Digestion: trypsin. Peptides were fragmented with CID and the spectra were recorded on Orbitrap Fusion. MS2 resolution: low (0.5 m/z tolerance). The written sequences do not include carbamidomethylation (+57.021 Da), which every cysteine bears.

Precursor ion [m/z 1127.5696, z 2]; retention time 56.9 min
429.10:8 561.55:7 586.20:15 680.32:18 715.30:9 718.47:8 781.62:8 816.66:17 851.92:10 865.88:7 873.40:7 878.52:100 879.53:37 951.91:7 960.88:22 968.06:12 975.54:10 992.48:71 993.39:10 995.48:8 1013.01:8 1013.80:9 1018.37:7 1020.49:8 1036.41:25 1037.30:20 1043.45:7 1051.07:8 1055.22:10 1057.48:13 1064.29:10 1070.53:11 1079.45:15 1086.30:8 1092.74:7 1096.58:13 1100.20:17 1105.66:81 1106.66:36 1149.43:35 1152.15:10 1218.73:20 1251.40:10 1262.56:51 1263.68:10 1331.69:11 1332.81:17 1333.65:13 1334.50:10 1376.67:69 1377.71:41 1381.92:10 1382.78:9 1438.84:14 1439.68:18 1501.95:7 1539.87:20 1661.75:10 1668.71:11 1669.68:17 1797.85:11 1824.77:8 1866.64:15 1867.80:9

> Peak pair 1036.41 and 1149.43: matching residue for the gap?
Gap: 113.02 | Match: leucine or isoleucine (L/I) | Residue mass: 113.08

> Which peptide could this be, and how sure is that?
VGYHEETGYLLNPTYEQLK
Probability correct: 99%

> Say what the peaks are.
[(680.32, "y5"), (781.62, "y6"), (878.52, "y7"), (992.48, "y8"), (1105.66, "y9"), (1218.73, "y10"), (1381.92, "y11"), (1438.84, "y12"), (1539.87, "y13"), (1668.71, "y14"), (1797.85, "y15"), (968.06, "y16^2+"), (586.20, "b5"), (715.30, "b6"), (873.40, "b8"), (1036.41, "b9"), (1149.43, "b10"), (1262.56, "b11"), (1376.67, "b12"), (1866.64, "b16"), (975.54, "y8-NH3"), (1018.37, "b9-H2O"), (429.10, "a4"), (879.53, "y7 iso1"), (993.39, "y8 iso1"), (1037.30, "b9 iso1"), (1106.66, "y9 iso1"), (1263.68, "b11 iso1"), (1377.71, "b12 iso1"), (1382.78, "y11 iso1"), (1867.80, "b16 iso1")]

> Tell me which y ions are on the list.
y5, y6, y7, y8, y9, y10, y11, y12, y13, y14, y15 and y16.

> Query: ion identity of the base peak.
Ion y7 is the peak at m/z 878.52: the last 7 residues (PTYEQLK), charge 1+.

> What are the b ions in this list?
b5, b6, b8, b9, b10, b11, b12 and b16.

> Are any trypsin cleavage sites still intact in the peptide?
None present.